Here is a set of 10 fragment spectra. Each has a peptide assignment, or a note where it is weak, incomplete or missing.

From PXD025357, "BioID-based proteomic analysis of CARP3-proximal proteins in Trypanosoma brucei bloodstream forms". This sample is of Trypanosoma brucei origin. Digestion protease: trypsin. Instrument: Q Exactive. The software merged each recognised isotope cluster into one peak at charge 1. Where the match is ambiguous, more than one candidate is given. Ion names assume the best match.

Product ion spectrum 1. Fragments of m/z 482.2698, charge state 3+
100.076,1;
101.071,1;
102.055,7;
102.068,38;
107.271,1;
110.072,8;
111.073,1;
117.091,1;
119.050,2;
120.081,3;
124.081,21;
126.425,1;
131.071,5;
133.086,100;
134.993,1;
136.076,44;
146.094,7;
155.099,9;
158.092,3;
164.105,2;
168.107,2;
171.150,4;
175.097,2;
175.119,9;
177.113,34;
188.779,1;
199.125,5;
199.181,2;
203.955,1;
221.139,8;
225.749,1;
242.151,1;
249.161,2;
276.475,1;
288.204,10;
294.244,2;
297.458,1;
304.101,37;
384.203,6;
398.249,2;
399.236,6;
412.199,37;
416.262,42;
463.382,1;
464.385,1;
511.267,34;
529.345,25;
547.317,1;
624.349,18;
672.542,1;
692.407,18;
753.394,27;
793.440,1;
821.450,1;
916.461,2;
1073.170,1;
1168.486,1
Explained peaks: 100.08 -> a1, 101.07 -> imm(Q), 102.06 -> imm(E), 110.07 -> imm(H), 111.07 -> imm(H) iso1, 120.08 -> imm(F), 136.08 -> imm(Y), 158.09 -> y1-NH3, 175.12 -> y1, 242.15 -> int. LQ, 288.20 -> y2, 384.20 -> a3, 398.25 -> y3-H2O, 399.24 -> y3-NH3, 412.20 -> b3, 416.26 -> y3, 511.27 -> b4, 529.35 -> y4, 624.35 -> b5, 692.41 -> y5, 753.39 -> b6, 821.45 -> y6, 916.46 -> b7
Sequence: (fo)-VFHVLEYLQLR
Reliability: 80%

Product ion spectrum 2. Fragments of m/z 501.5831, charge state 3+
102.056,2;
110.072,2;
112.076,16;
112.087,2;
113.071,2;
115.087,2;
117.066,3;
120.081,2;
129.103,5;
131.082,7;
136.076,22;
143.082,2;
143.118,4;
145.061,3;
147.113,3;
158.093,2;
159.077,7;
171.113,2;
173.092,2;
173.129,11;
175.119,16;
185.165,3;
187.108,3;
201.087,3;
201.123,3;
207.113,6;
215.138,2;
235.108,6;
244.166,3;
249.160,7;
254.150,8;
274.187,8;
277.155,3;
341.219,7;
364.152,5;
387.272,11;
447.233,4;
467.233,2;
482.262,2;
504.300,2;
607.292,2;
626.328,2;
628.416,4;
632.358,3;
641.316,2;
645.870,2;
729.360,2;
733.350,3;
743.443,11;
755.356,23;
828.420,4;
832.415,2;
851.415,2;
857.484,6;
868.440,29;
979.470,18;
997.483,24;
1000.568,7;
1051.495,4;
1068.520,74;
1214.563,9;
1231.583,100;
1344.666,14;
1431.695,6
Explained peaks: 102.06 -> imm(E), 110.07 -> imm(H), 112.09 -> imm(R-NH3), 131.08 -> a2, 136.08 -> imm(Y), 158.09 -> y1-NH3, 159.08 -> b2, 173.09 -> int. AE-CO, 173.13 -> int. SI-CO, 175.12 -> y1, 201.09 -> int. AE, 201.12 -> int. SI, 207.11 -> int. YA-CO, 235.11 -> int. YA, 244.17 -> a3, 249.16 -> int. IY-CO, 254.15 -> b3-H2O, 277.16 -> int. IY, 364.15 -> int. YAE, 447.23 -> y4, 607.29 -> y10-H2O++, 641.32 -> y5, 755.36 -> y6, 851.42 -> y7-NH3, 868.44 -> y7, 979.47 -> y8-H2O, 997.48 -> y8, 1051.50 -> y9-NH3, 1068.52 -> y9, 1231.58 -> y10, 1344.67 -> y11, 1431.70 -> y12
Sequence: ASIYAEINH(cam)GTNR
Reliability: 75%

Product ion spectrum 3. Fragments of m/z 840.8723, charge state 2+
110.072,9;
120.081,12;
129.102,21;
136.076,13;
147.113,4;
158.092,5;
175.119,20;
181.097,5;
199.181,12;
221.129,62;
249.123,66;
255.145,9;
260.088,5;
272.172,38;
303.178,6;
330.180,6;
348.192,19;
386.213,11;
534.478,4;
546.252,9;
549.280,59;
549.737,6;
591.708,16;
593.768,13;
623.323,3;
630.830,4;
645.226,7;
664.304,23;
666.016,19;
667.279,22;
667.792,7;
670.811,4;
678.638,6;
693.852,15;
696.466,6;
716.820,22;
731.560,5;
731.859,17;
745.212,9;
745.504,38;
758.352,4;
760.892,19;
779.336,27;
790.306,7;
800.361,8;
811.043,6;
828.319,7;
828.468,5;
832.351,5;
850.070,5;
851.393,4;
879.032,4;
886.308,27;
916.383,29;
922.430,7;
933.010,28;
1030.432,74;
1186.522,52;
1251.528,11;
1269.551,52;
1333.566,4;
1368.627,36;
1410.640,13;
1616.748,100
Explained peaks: 110.07 -> imm(H), 120.08 -> imm(F), 136.08 -> imm(Y), 158.09 -> y1-NH3, 175.12 -> y1, 221.13 -> a2, 249.12 -> b2, 255.15 -> y2-NH3, 272.17 -> y2, 330.18 -> b3-H2O, 348.19 -> b3, 386.21 -> y3, 549.28 -> y4, 593.77 -> y10++, 664.30 -> y5, 667.28 -> y11++, 716.82 -> y12++, 779.34 -> y6, 832.35 -> prec-NH3++, 916.38 -> y7, 1030.43 -> y8, 1186.52 -> y10, 1333.57 -> y11, 1368.63 -> y12-CH4SO
Sequence: TFVM(ox)GVNHN(deam)DYNPR
Reliability: 99%
Intensity explained: 54%
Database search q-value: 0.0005

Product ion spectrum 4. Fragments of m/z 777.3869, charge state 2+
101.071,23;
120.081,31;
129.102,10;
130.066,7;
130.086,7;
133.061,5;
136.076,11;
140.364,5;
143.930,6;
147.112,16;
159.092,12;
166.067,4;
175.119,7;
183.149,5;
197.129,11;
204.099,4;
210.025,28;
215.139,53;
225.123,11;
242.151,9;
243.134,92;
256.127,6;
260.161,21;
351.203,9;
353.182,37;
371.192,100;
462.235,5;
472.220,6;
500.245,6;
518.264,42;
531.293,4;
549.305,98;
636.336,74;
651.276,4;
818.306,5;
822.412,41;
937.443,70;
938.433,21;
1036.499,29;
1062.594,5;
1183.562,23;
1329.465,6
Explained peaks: 101.07 -> imm(Q), 120.08 -> imm(F), 129.10 -> y1-H2O, 130.09 -> y1-NH3, 147.11 -> y1, 159.09 -> imm(W), 215.14 -> a2, 225.12 -> b2-H2O, 242.15 -> int. IQ, 243.13 -> b2, 256.13 -> int. PTG, 351.20 -> y3, 353.18 -> b3-H2O, 371.19 -> b3, 472.22 -> int. WSPT, 500.25 -> b4-H2O, 518.26 -> b4, 531.29 -> y5-H2O, 549.31 -> y5, 636.34 -> y6, 822.41 -> y7, 937.44 -> y8, 1036.50 -> y9, 1183.56 -> y10
Sequence: (fo)-TIQFVDWSPTGFK
Reliability: 75%
Close rivals: T(fo)IQFVDWSPTGFK (confidence 15%)
Taxon: Trypanosoma brucei

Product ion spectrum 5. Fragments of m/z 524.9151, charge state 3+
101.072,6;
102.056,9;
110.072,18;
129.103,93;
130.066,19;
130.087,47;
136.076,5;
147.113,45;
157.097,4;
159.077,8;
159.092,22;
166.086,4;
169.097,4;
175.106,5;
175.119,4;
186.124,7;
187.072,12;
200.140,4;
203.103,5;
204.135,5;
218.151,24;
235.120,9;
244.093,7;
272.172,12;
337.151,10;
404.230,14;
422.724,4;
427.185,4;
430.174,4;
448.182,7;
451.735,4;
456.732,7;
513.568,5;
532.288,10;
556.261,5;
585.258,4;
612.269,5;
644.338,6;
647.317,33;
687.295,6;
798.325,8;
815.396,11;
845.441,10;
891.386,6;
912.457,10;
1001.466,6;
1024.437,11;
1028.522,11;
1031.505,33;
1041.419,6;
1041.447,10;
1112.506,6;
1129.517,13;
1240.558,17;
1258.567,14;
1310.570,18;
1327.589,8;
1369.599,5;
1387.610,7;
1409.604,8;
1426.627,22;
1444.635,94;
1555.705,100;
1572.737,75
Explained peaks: 101.07 -> imm(Q), 102.06 -> imm(E), 129.10 -> y1-H2O, 130.09 -> y1-NH3, 147.11 -> y1, 159.08 -> int. GE-CO, 159.09 -> imm(W), 169.10 -> b2-NH3, 186.12 -> b2, 187.07 -> int. GE, 200.14 -> y2-H2O, 218.15 -> y2, 244.09 -> int. DQ, 404.23 -> y3, 427.19 -> b4-NH3, 430.17 -> int. DQW, 532.29 -> y4, 556.26 -> y9-H2O++, 585.26 -> b10++, 647.32 -> y5, 798.33 -> b7, 1001.47 -> y8, 1041.45 -> b9, 1112.51 -> y9-NH3, 1129.52 -> y9, 1240.56 -> y10-H2O, 1258.57 -> y10, 1369.60 -> y11-H2O, 1387.61 -> y11, 1409.60 -> b12-NH3, 1426.63 -> b12, 1444.64 -> y12, 1572.74 -> prec
Sequence: KGEEQN(-nh3)EKDQWAK
Reliability: 60%
Close rivals: KGEEQ(-nh3)NEKDQWAK (confidence 15%)

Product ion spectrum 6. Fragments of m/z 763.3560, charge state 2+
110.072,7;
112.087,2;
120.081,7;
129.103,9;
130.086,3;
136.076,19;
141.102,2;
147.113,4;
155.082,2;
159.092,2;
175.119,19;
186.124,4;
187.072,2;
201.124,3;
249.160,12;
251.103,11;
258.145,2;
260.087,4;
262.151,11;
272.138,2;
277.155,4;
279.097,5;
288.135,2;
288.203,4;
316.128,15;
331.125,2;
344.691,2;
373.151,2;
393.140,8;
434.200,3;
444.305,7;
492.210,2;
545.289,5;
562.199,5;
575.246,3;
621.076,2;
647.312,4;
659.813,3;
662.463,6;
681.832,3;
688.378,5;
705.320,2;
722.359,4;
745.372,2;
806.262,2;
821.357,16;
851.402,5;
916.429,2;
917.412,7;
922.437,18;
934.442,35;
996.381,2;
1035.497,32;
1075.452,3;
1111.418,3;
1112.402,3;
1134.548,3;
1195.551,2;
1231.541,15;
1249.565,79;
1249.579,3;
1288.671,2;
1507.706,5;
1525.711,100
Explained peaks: 112.09 -> imm(R-NH3), 136.08 -> imm(Y), 159.09 -> imm(W), 175.12 -> y1, 249.16 -> a2, 277.16 -> b2, 344.69 -> y5++, 444.31 -> y3, 562.20 -> int. PW(diox)MD, 681.83 -> y10++, 688.38 -> y5, 806.26 -> int. PW(diox)MDED, 916.43 -> y7-H2O, 917.41 -> y7-NH3, 934.44 -> y7, 1249.57 -> y9, 1525.71 -> prec
Sequence: YLPW(diox)MDEDIRR
Reliability: 85%
Intensity explained: 54%
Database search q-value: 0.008
Taxon: Trypanosoma brucei

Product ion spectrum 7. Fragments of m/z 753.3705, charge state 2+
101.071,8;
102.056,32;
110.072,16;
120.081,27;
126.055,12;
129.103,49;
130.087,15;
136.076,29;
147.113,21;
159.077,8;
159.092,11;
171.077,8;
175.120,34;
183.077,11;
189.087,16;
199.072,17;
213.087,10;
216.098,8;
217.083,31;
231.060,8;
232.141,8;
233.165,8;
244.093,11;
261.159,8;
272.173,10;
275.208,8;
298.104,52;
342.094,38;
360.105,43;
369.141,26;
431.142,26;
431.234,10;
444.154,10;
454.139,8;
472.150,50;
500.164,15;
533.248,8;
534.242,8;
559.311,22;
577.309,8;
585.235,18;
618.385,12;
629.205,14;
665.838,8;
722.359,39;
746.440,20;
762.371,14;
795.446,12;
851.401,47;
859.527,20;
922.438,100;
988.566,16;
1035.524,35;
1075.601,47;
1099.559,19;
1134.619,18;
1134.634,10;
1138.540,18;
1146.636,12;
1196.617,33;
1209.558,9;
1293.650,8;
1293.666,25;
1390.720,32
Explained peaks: 101.07 -> imm(Q), 102.06 -> imm(E), 129.10 -> y1-H2O, 130.09 -> y1-NH3, 147.11 -> y1, 231.06 -> b2, 275.21 -> y2, 342.09 -> b3-H2O, 360.11 -> b3, 431.14 -> b4, 500.16 -> b5-H2O, 618.39 -> y5, 629.21 -> b6-H2O, 746.44 -> y6, 859.53 -> y7, 988.57 -> y8, 1075.60 -> y9, 1146.64 -> y10, 1390.72 -> y12
Sequence: DS(fo)EASEIQTELKK
Reliability: 45%
Close rivals: (fo)-DSEASEIQTELKK (confidence 40%)
Taxon: Trypanosoma brucei

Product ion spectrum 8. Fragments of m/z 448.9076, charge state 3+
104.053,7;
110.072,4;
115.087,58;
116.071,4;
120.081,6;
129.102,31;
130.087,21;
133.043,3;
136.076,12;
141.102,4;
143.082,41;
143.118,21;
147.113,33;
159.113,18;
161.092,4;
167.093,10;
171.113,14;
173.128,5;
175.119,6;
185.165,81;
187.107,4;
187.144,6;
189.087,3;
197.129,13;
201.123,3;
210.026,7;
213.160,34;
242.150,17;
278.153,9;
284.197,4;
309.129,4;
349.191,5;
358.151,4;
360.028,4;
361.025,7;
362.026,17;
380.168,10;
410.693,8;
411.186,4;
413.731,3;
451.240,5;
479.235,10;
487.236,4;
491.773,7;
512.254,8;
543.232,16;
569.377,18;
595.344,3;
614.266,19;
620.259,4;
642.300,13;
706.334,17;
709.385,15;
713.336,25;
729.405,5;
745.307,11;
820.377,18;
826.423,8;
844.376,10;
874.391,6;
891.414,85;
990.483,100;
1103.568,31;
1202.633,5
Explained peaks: 104.05 -> imm(M), 110.07 -> imm(H), 115.09 -> a2, 129.10 -> y1-H2O, 130.09 -> y1-NH3, 136.08 -> imm(Y), 143.08 -> b2, 143.12 -> int. AV-CO, 147.11 -> y1, 171.11 -> int. AV, 185.17 -> int. VI-CO, 213.16 -> int. VI, 242.15 -> b3, 278.15 -> y2, 284.20 -> int. AVI, 309.13 -> int. NH(cam), 349.19 -> y3, 358.15 -> int. H(cam)Y, 380.17 -> int. ANH(cam), 410.69 -> y6++, 479.24 -> int. VANH(cam), 487.24 -> y8-NH3++, 512.25 -> y4, 543.23 -> int. ANH(cam)Y, 706.33 -> y5, 820.38 -> y6, 874.39 -> y7-NH3, 891.41 -> y7, 990.48 -> y8, 1103.57 -> y9, 1202.63 -> y10
Sequence: AAVIVANH(cam)YAMK
Reliability: 90%
Intensity explained: 72%
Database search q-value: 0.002
Taxon: Trypanosoma brucei

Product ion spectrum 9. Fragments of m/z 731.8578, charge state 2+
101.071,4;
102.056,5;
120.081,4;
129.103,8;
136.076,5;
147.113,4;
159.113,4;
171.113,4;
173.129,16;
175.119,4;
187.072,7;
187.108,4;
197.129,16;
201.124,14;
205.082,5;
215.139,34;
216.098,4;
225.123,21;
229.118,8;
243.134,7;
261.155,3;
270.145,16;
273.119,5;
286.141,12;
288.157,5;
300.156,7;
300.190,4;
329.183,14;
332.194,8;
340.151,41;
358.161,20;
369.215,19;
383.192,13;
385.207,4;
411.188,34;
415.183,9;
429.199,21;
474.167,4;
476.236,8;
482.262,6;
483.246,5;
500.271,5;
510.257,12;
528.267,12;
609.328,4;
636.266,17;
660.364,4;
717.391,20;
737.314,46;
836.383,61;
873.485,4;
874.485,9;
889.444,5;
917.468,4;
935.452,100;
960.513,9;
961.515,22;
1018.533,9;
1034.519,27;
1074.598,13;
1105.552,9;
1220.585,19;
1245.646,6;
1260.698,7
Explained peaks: 102.06 -> a1, 129.10 -> y1-H2O, 147.11 -> y1, 171.11 -> int. AV, 187.07 -> int. DA, 201.12 -> y2-NH3, 215.14 -> a2, 225.12 -> b2-H2O, 229.12 -> int. LD, 243.13 -> b2, 286.14 -> int. DAV, 300.16 -> int. LDA, 300.19 -> int. VVT, 329.18 -> y3-H2O, 340.15 -> b3-H2O, 358.16 -> b3, 385.21 -> int. DAVV, 411.19 -> b4-H2O, 429.20 -> b4, 476.24 -> y4, 500.27 -> a5, 510.26 -> b5-H2O, 528.27 -> b5, 609.33 -> b6-H2O, 636.27 -> y5, 737.31 -> y6, 836.38 -> y7, 935.45 -> y8, 1034.52 -> y9, 1105.55 -> y10, 1220.59 -> y11
Sequence: ELDAVVVTC(cam)ET(fo)AK
Reliability: 85%
Intensity explained: 69%
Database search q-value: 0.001
Taxon: Trypanosoma brucei

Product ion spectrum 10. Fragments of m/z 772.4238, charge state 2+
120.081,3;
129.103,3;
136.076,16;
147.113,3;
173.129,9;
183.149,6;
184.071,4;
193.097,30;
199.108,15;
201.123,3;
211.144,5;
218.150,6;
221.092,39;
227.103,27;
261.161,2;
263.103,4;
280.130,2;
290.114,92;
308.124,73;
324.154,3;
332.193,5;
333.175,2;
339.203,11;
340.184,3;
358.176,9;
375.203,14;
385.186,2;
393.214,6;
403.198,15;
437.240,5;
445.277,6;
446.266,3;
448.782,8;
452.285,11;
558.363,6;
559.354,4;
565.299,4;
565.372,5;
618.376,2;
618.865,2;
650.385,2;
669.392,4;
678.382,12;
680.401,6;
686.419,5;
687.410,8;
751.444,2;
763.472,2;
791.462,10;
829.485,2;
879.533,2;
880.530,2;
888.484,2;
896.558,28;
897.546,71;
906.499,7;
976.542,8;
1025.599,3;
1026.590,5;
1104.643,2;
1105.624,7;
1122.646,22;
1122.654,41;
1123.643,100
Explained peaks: 129.10 -> y1-H2O, 136.08 -> imm(Y), 147.11 -> y1, 183.15 -> int. LP-CO, 193.10 -> a2, 199.11 -> int. PE-CO, 201.12 -> y2-NH3, 211.14 -> int. LP, 218.15 -> y2, 221.09 -> b2, 227.10 -> int. PE, 280.13 -> a3, 290.11 -> b3-H2O, 308.12 -> b3, 324.15 -> int. PEP, 332.19 -> y3, 339.20 -> int. PIQ, 340.18 -> int. LPE, 403.20 -> b4-H2O, 437.24 -> int. LPEP, 445.28 -> y4, 448.78 -> y8++, 452.29 -> int. PIQL, 558.36 -> y5, 565.30 -> int. PEPIQ, 565.37 -> int. PIQLL, 618.38 -> y11++, 669.39 -> y6-NH3, 678.38 -> int. PEPIQL, 686.42 -> y6, 879.53 -> y8-NH3, 880.53 -> y8-NH3 iso1, 896.56 -> y8, 1025.60 -> y9, 1104.64 -> y10-H2O, 1105.62 -> y10-NH3, 1122.65 -> y10
Sequence: GYSLPEPIQLLNAK via the M+1 peak
Reliability: 50%
Close rivals: GYSLPEPIQ(deam)LLNAK (confidence 35%)
Taxon: Escherichia coli